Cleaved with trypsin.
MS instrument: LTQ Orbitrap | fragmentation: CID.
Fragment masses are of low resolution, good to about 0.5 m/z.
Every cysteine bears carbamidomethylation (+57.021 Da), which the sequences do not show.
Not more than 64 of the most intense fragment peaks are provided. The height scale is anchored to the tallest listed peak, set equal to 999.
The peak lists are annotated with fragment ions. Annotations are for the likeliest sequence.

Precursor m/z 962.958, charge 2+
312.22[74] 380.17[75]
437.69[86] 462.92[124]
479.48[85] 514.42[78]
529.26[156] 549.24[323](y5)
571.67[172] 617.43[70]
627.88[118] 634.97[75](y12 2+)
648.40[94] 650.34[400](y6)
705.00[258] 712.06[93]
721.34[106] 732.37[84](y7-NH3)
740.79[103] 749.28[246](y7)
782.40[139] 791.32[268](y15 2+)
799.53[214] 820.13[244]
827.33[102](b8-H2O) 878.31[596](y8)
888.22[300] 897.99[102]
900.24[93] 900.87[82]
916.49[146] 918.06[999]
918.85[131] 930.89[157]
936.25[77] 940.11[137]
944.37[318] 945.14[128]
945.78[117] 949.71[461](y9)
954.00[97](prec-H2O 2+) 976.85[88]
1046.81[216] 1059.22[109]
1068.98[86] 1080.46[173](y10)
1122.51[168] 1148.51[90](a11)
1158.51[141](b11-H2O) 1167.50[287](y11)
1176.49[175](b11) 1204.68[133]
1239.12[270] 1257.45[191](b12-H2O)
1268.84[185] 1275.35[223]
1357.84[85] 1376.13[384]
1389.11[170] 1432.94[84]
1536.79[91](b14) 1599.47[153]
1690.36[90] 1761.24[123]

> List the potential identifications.
LTEEALTSMAEVTCGNAK
Assignment confidence: 99%
Other possibilities: none close

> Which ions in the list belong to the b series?
b11 and b14.

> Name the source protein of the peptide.
D-lactate dehydrogenase (ldhA, A0A136WBX3, Anaerotignum neopropionicum), residues 296 to 313.

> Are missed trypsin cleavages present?
The peptide contains none.

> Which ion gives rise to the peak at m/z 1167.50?
m/z 1167.50 is due to y11, that is, the last 11 residues (SMAEVTCGNAK), charge 1+.